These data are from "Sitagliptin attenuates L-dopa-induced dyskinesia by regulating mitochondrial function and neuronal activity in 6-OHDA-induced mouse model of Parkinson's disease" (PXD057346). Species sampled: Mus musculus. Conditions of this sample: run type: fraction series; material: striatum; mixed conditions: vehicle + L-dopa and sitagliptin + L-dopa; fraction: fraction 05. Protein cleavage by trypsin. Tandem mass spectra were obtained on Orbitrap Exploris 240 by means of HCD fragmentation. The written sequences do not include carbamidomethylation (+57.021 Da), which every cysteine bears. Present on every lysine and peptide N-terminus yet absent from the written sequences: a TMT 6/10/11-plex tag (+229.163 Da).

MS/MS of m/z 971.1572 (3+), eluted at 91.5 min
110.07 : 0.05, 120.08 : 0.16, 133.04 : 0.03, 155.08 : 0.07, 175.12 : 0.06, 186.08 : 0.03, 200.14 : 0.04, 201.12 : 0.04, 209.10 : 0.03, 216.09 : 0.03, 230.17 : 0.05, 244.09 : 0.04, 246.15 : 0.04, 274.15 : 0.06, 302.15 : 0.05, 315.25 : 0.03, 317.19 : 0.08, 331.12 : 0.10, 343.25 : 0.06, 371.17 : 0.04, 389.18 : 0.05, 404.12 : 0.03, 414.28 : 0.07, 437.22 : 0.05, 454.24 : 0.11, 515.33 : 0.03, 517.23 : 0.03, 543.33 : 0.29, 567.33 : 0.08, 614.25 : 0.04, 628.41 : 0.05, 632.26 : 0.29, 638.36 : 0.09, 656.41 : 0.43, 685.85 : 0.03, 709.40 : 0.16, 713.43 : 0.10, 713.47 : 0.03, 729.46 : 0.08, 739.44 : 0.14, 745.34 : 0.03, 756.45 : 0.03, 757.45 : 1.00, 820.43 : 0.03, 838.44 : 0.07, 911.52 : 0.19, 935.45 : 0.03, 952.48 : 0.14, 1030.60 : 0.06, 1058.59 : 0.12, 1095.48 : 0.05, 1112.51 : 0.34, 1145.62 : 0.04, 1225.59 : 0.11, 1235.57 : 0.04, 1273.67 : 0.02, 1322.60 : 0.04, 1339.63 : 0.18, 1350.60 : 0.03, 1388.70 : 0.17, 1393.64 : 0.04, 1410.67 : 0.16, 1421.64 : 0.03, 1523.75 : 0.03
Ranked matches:
#1 LAELTPGFSGADIANICNEAALHAAR | 0.99
Chemical formula: C123[13C]4H204N35[15N]O40S
Monoisotopic mass: 2910.4861 Da
Mass error: -12.5 ppm
Explained intensity: 87%
Bond coverage: 23 of 25
Peak assignments: 175.12 is y1 +R; 246.15 is y2 +A; 317.19 is y3 +A; 454.24 is y4 +H; 567.33 is y5 +L; 638.36 is y6 +A; 709.40 is y7 +A; 838.44 is y8 +E; 952.48 is y9 +N; 1112.51 is y10 +C; 1225.59 is y11 +I; 1339.63 is y12 +N; 1410.67 is y13 +A; 1523.75 is y14 +I; 343.25 is b1 +L; 414.28 is b2 +A; 543.33 is b3 +E; 656.41 is b4 +L; 757.45 is b5 +T; 911.52 is b7 +PG; 1058.59 is b8 +F; 1145.62 is b9 +S; 1273.67 is b11 +GA; 1388.70 is b12 +D; 437.22 is y4-NH3; 820.43 is y8-H2O; 935.45 is y9-NH3; 1095.48 is y10-NH3; 1322.60 is y12-NH3; 1393.64 is y13-NH3; 739.44 is b5-H2O; 315.25 is a1; 515.33 is a3; 628.41 is a4; 729.46 is a5; 1030.60 is a8; 155.08 is int PG; 186.08 is int AN; 209.10 is int HA; 216.09 is int SGA; 244.09 is int NE; 302.15 is int PGF; 331.12 is int SGAD; 389.18 is int PGFS; 404.12 is int CNE; 517.23 is int PGFSGA; 110.07 is immonium H; 120.08 is immonium F; 133.04 is immonium C(cam); 230.17 is intact tag